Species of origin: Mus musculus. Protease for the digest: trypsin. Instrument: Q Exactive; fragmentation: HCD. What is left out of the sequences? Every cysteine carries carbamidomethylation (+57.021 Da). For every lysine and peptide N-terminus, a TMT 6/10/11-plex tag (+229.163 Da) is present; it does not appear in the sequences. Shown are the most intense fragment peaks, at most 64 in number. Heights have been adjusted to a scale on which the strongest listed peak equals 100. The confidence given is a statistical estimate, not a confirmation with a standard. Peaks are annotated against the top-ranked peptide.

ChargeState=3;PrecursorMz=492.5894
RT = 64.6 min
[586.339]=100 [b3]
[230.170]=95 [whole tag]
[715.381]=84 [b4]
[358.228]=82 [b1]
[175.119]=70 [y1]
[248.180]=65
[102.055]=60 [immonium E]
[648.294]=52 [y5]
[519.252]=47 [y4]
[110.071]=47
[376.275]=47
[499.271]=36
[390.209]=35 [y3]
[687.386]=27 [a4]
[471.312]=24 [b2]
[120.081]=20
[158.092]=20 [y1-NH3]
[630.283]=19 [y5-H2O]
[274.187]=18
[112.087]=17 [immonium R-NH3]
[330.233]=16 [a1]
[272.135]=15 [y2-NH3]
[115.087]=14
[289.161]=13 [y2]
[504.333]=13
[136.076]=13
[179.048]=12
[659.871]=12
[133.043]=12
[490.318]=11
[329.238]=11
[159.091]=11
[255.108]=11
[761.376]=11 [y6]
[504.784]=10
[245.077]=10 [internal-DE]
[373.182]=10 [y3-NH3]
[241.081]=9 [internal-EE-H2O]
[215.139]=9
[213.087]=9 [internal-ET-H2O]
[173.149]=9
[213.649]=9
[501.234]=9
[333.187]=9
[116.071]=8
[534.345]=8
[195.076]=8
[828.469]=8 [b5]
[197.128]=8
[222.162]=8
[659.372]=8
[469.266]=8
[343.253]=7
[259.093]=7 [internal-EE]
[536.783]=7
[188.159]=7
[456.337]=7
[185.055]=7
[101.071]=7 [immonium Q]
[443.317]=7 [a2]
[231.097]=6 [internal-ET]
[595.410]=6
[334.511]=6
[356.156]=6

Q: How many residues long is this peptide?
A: Number of residues: 10.

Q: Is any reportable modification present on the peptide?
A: None to report.

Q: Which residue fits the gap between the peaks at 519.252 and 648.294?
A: Measured gap 129.042 versus residue mass 129.043: a match to glutamate (E).

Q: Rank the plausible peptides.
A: QIDELEETNR, 99%

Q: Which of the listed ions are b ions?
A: b1, b2, b3, b4 and b5.

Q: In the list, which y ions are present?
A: y1, y2, y3, y4, y5 and y6.

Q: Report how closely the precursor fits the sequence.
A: theoretical_mz=492.5895; error=-0.2 ppm.

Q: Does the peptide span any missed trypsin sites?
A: No site was missed.